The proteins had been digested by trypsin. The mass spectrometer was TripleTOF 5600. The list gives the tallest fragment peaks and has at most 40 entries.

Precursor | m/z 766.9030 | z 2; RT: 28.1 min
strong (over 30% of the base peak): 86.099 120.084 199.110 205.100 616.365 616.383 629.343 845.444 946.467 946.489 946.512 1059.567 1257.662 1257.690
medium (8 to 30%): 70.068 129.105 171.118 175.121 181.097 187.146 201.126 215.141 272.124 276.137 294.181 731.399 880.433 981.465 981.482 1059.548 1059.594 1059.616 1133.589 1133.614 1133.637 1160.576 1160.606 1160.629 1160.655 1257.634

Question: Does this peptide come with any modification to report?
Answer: No, nothing to report.

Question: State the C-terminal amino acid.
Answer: Arginine [R].

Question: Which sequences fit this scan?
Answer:
  FGAPTITNDGVTIAR 99%

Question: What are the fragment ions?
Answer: 70.068 (P immonium); 86.099 (L/I immonium); 175.121 (y1); 181.097 (internal-PT-H2O); 187.146 (internal-TI-CO); 199.110 (internal-PT); 205.100 (b2); 215.141 (internal-TI); 272.124 (internal-DGV); 276.137 (b3); 616.383 (y6); 629.343 (y12(2+)); 731.399 (y7); 845.444 (y8); 946.489 (y9); 1059.567 (y10); 1160.629 (y11); 1257.690 (y12)

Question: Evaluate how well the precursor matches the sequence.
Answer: Theoretical m/z = 766.9070, thus error = -5.2 ppm.